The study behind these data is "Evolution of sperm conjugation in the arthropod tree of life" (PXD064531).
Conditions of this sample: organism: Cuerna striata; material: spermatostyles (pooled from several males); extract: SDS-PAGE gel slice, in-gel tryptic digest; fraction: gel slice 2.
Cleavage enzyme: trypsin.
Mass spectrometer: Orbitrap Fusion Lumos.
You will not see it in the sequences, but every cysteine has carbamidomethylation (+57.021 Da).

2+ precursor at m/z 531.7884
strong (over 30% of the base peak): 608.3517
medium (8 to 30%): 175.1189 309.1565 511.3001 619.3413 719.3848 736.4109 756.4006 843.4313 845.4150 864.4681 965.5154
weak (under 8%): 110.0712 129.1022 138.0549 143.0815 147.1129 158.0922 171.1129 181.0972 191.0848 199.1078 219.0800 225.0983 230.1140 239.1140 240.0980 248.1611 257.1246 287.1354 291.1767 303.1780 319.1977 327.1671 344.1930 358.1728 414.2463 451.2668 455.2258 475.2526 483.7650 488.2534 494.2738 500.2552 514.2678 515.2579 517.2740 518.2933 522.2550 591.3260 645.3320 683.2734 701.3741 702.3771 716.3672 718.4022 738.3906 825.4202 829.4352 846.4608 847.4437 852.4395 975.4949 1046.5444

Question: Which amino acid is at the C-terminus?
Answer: Arginine, i.e. R.

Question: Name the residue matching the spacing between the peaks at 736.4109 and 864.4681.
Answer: Gap of 128.0572 observed, consistent with residue mass 128.0586 for glutamine (Q).

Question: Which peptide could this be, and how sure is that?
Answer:
  TPQQFKASR | fairly high

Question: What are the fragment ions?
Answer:
m/z 158.0922: y1-NH3
m/z 171.1129: a2
m/z 175.1189: y1
m/z 181.0972: b2-H2O
m/z 199.1078: b2
m/z 257.1246: internal-QQ
m/z 309.1565: b3-H2O
m/z 327.1671: b3
m/z 455.2258: b4
m/z 591.3260: y5-NH3
m/z 608.3517: y5
m/z 718.4022: y6-H2O
m/z 719.3848: y6-NH3
m/z 736.4109: y6
m/z 846.4608: y7-H2O
m/z 847.4437: y7-NH3
m/z 864.4681: y7
Probably co-isolated: AM(+15.99)EAQVDAGR/2 at m/z 532.25, with b2 219.0800, y3 303.1780, y5 517.2740, y6 645.3320, y7 716.3672, y8 845.4150